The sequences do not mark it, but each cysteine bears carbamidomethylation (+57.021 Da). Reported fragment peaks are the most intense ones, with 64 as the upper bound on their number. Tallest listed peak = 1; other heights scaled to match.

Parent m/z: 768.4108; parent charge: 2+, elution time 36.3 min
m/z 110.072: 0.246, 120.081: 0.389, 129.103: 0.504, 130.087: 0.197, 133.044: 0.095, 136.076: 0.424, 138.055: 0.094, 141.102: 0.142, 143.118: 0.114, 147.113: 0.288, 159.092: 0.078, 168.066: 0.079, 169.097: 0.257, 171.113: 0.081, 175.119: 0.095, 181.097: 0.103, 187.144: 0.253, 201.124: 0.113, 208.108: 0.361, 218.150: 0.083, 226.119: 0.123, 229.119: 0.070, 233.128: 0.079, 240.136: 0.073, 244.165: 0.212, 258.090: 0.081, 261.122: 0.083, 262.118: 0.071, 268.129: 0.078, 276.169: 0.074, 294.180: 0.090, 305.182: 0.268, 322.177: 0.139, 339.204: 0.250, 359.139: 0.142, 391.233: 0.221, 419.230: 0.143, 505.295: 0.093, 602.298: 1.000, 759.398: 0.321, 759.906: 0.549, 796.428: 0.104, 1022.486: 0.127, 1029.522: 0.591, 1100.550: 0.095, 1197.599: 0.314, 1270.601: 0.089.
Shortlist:
* QPLPAPYTYSIGTK | 99%
PTMs: none
Chemical formula: C72H110N16O21
Monoisotopic mass: 1534.8031 Da
Error: +2.5 ppm
Matched intensity: 58%
Bond coverage: 7 of 13
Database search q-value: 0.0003
Source protein: Tyrosine-protein phosphatase non-receptor type 23 (Ptpn23, Q6PB44)
Neutral mass: 1534.807 Da
Assignments:
y1 147.113
y3 305.182
y5 505.295
y9 1029.522
y10 1100.550
y11 1197.599
b2 226.119
b3 339.204
y1-H2O 129.103
y1-NH3 130.087
b2-H2O 208.108
b3-NH3 322.177
b4-NH3 419.230
parent-H2O²⁺ 759.398
parent-NH3²⁺ 759.906
internal PA-CO 141.102
internal IG-CO 143.118
internal PA 169.097
internal IG 171.113
internal SI 201.124
internal PY-CO 233.128
internal PY 261.122
immonium Y 136.076

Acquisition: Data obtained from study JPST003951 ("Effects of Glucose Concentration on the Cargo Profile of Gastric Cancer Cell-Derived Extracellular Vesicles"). Source organism: Mus musculus. The sample: strain: GAN-KP gastric cancer cells; material: extracellular vesicles from conditioned medium. The digestion used trypsin. Mass spectrometer used: Q Exactive.